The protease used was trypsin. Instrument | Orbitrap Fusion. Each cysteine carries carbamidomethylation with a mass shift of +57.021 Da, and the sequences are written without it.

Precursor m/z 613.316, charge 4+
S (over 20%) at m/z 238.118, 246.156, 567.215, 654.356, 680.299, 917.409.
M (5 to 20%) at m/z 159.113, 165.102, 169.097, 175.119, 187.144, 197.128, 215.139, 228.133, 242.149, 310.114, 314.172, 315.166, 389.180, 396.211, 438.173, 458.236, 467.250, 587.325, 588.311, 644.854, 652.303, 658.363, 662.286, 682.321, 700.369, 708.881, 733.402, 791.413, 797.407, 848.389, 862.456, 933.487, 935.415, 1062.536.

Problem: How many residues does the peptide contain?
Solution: Its length is 24 residues.

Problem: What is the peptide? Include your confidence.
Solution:
  DGHGAELPASVQLIEAAHPVPDAR (99%)

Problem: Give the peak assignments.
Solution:
y1 175.119
y2 246.156
y4 458.236
y6 654.356
y7 791.413
y7++ 396.211
y8 862.456
y9 933.487
y9++ 467.250
y10 1062.536
y11++ 588.311
y12++ 644.854
y13++ 708.881
b3 310.114
b5 438.173
b6 567.215
b7 680.299
b8++ 389.180
b9 848.389
b10 935.415
y13-NH3++ 700.369
b7-H2O 662.286
b10-H2O 917.409
a7 652.303
internal-PA 169.097
internal-PV 197.128
internal-VQ 228.133
internal-QL 242.149
internal-AEL 314.172
internal-SVQ 315.166

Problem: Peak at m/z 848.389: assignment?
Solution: The annotation at m/z 848.389 is b9, which stands for the first 9 residues (DGHGAELPA), charge 1+.

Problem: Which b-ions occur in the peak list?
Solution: b3, b5, b6, b7, b8, b9 and b10.

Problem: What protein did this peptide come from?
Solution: MOFRL family protein (SPO2993, Q5LP57, Ruegeria pomeroyi), residues 67 to 90.

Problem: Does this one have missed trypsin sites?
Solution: The peptide contains none.